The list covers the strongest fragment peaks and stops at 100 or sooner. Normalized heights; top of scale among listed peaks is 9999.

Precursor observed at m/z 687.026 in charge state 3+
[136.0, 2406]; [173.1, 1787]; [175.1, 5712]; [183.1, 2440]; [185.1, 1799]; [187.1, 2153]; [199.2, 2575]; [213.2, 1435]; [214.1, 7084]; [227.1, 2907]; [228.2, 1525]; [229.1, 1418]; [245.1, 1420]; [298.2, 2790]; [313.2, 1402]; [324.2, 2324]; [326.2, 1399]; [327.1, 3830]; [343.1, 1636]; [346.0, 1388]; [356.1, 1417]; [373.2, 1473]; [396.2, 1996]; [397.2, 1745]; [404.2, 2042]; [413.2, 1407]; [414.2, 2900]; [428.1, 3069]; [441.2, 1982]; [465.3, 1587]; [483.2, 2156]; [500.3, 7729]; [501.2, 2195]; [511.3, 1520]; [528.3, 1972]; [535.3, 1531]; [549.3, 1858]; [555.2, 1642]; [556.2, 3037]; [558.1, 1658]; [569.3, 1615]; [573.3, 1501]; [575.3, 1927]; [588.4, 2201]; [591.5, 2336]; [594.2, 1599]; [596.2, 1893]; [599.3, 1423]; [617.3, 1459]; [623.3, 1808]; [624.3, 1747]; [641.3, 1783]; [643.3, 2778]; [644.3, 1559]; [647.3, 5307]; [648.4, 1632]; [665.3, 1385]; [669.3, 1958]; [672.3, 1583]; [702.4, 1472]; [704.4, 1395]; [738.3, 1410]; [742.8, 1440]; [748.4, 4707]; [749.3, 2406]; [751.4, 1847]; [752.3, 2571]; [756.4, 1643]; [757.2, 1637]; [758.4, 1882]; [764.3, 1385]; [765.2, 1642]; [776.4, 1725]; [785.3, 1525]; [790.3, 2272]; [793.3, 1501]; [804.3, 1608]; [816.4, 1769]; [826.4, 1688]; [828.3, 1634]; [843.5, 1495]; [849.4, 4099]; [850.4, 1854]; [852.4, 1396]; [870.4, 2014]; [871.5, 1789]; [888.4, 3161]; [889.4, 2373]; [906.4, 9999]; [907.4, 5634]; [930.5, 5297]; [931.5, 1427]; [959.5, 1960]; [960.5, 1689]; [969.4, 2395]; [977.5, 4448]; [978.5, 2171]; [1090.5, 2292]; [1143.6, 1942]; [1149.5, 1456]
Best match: VNISPLGC(+57.02)GALAGTTFPIDR, probability 0.99
Modified residues: carbamidomethylation on C8; Theoretical neutral mass: 2058.0568 Da; Intensity explained: 38%; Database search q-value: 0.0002; Source protein: Argininosuccinate lyase (argH, Q118A3); Location: 193-212; Protein's organism: Trichodesmium erythraeum; Neutral mass: 2058.056 Da; Stretches of unproven order: V1-N2, L6-A10, P17-D19
Assignments: y(8) 906.4; y(4) 500.3; b(2) 214.1; y(1) 175.1; y(8) isotope 907.4; y(5) 647.3; y(6) 748.4; y(9) 977.5; y(7) 849.4; b(3) 327.1; y(8)-H2O 888.4; b(4) 414.2; y(6) isotope 749.3; b(10) 969.4; y(10) 1090.5; y(4) isotope 501.2; y(9) isotope 978.5; a(9) 870.4; b(4)-H2O 396.2; y(9)-H2O 959.5; y(7) isotope 850.4; y(5) isotope 648.4; b(5) 511.3

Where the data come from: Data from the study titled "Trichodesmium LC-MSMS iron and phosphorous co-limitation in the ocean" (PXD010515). The sample was taken from Trichodesmium erythraeum IMS101. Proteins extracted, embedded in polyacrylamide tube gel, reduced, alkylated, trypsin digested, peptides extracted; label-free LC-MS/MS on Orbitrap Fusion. Conditions of this sample: strain: IMS101. The sample was digested using trypsin. Which instrument? Orbitrap Fusion. Low-resolution MS/MS; allow 0.5 m/z on fragment masses.